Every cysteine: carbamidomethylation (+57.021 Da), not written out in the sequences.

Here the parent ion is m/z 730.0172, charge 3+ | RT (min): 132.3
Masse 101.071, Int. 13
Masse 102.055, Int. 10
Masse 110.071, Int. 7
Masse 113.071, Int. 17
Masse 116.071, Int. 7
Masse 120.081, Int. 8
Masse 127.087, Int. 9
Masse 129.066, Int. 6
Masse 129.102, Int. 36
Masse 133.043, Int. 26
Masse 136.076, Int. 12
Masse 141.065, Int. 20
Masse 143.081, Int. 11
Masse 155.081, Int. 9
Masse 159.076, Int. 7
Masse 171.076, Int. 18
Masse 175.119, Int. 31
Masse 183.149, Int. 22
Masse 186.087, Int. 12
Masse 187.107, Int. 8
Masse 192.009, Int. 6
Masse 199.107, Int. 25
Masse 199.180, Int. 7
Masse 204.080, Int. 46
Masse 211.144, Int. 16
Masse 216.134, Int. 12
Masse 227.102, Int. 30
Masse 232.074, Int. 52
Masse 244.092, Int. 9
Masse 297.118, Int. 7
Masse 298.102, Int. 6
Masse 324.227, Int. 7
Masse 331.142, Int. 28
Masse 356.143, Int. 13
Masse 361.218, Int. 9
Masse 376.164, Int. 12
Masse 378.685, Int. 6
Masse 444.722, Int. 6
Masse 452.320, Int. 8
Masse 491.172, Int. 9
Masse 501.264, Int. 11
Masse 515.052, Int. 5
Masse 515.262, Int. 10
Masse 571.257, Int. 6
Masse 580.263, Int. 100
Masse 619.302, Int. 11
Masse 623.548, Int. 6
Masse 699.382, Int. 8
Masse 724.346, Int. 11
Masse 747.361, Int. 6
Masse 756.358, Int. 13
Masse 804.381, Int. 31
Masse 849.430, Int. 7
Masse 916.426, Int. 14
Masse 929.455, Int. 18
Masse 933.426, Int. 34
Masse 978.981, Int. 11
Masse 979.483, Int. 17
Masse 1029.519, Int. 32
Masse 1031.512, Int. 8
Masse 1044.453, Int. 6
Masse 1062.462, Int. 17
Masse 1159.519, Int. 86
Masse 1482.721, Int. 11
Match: CAVCSKPIIPEEGQEESVR
How sure: near certain
Also possible: none
Modifications: only the fixed ones
Mass error: -0.1 ppm
Bonds covered: 12 of 18
Taxon: Brugia malayi
Residues whose order the peaks leave open: C1-A2, S5-I8, S17-V18
Matched peaks: 580.263 y10^2, 1159.519 y10, 232.074 b2, 204.080 a2, 933.426 y8, 1029.519 b9, 175.119 y1, 804.381 y7, 227.102 int PE, 331.142 b3, 133.043 a1, 199.107 int PE-CO, 183.149 int PI-CO, 929.455 y16^2, 979.483 y17^2 M+1, 1062.462 y9, 211.144 int PI, 916.426 b8, 101.071 imm. Q, 356.143 int PEE, 186.087 int GQ, 376.164 int CSK, 216.134 int SK, 978.981 y17^2, 724.346 precursor-NH3^3, 619.302 y5, 515.262 b9^2, 102.055 imm. E, 361.218 y3, 491.172 b4, 452.320 int KPII, 187.107 int SV, 324.227 int PII, 849.430 y15^2, 1044.453 y9-H2O, 747.361 y6, 571.257 y10-H2O^2

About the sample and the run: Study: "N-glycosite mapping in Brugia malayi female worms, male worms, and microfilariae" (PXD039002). organism=Brugia malayi. Conditions of this sample: material: whole worms; time: adult male; treatment: PNGase F deglycosylation in 18O water; extract: total tryptic peptides (no enrichment). Cleaved with trypsin. Measured on Q Exactive.